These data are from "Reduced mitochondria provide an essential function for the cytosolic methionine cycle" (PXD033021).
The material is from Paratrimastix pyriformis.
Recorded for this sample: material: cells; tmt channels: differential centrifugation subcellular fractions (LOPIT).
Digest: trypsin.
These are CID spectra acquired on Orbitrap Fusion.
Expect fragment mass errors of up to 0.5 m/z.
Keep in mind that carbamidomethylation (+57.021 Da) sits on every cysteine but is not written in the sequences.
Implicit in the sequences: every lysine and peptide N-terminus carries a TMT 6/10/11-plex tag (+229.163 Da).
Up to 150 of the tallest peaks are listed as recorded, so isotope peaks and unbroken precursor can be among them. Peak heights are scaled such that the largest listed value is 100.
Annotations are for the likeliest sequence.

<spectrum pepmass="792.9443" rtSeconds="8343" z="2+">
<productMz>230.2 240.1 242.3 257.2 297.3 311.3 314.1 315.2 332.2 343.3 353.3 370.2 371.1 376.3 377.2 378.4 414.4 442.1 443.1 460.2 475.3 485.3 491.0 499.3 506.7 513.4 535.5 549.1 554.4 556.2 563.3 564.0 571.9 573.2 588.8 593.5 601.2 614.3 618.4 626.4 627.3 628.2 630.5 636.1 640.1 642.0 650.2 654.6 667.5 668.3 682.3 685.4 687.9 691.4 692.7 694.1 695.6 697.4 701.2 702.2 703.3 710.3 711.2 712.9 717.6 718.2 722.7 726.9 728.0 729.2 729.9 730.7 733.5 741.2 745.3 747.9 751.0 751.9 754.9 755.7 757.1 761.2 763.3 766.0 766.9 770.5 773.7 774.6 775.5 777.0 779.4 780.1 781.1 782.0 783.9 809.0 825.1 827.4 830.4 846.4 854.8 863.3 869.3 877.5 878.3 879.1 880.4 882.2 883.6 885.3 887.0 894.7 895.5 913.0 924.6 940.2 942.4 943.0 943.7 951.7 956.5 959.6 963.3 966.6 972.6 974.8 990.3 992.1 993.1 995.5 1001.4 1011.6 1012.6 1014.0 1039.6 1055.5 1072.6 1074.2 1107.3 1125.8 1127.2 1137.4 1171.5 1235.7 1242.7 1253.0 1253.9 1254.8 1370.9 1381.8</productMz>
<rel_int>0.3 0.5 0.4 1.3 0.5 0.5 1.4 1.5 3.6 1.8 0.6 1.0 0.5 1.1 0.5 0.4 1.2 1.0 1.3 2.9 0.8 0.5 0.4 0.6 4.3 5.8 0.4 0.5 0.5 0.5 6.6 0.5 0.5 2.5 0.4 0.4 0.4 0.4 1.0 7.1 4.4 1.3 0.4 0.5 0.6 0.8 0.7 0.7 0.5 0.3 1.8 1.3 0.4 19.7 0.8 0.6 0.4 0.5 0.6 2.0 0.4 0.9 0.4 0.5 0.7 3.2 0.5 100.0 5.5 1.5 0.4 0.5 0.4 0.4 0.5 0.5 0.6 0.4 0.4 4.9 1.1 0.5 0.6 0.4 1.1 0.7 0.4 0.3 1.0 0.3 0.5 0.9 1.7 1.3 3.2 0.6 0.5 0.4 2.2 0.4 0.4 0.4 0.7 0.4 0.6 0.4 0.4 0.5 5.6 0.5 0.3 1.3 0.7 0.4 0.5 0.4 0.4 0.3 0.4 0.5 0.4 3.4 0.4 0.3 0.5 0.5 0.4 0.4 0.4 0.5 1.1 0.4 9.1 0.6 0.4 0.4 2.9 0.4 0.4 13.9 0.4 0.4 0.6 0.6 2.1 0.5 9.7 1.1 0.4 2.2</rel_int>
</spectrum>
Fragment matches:
332.2 y3+
460.2 y4+
573.2 y5+
830.4 y7+
959.6 y8+
1072.6 y9+
1242.7 y11+
513.4 b3+
626.4 b4+
755.7 b5+
883.6 b6+
1012.6 b7+
1125.8 b8+
1253.9 b9+
1381.8 b10+
783.9 precursor-H2O++
1254.8 b9+ iso1
Match: IAVIEQELQQAN - 99%
Mods: only the fixed ones; Elemental formula: C66[13C]4H118N17[15N]O23; Calculated mass: 1583.8722 Da; Precursor error: +1.2 ppm; Explained intensity: 27%; Bonds covered: 9 of 11; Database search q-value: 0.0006; Protein match: Calcium load-activated calcium channel (PAPYR_5230, A0ABQ8UKJ5); Protein positions: 66-77; Species: Paratrimastix pyriformis; Termini: one end was not made by the enzyme